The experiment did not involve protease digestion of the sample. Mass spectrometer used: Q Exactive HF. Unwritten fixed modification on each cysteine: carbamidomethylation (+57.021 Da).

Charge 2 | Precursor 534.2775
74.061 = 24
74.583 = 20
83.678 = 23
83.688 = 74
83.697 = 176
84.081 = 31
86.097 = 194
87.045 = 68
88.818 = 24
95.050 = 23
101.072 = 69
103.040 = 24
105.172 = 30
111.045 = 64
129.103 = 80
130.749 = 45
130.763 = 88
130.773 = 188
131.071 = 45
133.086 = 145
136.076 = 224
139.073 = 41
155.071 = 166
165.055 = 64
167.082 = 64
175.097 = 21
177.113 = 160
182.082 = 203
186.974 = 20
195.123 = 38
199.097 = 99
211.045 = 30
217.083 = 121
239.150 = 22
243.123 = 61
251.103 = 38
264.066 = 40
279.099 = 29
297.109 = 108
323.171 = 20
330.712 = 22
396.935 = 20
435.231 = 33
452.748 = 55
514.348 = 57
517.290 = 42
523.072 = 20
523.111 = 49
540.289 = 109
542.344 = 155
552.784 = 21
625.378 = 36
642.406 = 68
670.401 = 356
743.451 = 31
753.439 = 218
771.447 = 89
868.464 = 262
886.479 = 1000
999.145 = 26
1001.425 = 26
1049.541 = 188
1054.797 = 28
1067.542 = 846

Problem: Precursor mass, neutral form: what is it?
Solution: 1066.540 Da, found by subtracting 1.00728 from the m/z and multiplying the difference by 2.

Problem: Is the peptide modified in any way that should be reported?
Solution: No reportable modification.

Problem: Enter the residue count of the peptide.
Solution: 9 residues in total.

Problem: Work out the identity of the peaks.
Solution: 74.061 -> imm(T) | 84.081 -> imm(K-NH3) | 86.097 -> imm(L/I) | 101.072 -> imm(Q) | 136.076 -> imm(Y) | 182.082 -> y1 | 217.083 -> internal TD | 279.099 -> y2-H2O | 297.109 -> y2 | 435.231 -> b8-NH3++ | 514.348 -> a5 | 542.344 -> b5 | 642.406 -> a6 | 670.401 -> b6 | 743.451 -> a7 | 753.439 -> b7-H2O | 771.447 -> b7 | 868.464 -> b8-H2O | 886.479 -> b8

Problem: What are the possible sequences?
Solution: RKSGLQTDY, probability 99%

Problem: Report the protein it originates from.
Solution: Proliferation marker protein Ki-67 (MKI67, P46013), residues 262 to 270.